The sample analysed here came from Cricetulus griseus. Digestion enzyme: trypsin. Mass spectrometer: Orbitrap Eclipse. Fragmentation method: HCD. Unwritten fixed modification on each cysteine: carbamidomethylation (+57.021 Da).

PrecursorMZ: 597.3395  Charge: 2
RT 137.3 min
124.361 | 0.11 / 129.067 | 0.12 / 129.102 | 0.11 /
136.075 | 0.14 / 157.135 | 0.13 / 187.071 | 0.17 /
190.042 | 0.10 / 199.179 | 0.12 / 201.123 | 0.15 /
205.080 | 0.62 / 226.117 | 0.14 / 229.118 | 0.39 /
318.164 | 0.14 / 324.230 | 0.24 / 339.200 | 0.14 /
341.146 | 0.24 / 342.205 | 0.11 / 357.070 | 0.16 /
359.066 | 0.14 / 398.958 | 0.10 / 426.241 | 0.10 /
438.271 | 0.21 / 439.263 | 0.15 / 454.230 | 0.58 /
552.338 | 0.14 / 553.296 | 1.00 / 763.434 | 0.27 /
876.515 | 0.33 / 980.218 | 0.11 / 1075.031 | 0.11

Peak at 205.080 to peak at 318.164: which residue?
Between the peaks lies a gap of 113.084, matching leucine or isoleucine (L/I), for which the residue mass is 113.084.

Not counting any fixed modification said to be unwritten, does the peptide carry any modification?
None.

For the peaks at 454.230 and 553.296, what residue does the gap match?
That is a gap of 99.066, so it matches valine (V) (residue mass 99.068).

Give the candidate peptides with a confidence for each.
DPQLVPILIDA
Match probability: 99%

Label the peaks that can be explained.
y2-18 187.071
ID-28 internal 201.123
y2 205.080
PQ internal 226.117
ID internal 229.118
y3 318.164
PQL internal 339.200
b3 341.146
PQLV internal 438.271
b4 454.230
PILID internal 552.338
b5 553.296
b7 763.434
b8 876.515

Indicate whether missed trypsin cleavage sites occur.
It has none.

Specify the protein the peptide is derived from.
Sterol-4-alpha-carboxylate 3-dehydrogenase, decarboxylating (Nsdhl, A0A8C2M9Y1), residues 193 to 203 (shared; other genes: 2).

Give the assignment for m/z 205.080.
m/z 205.080 is y2: the last 2 residues (DA), charge 1+.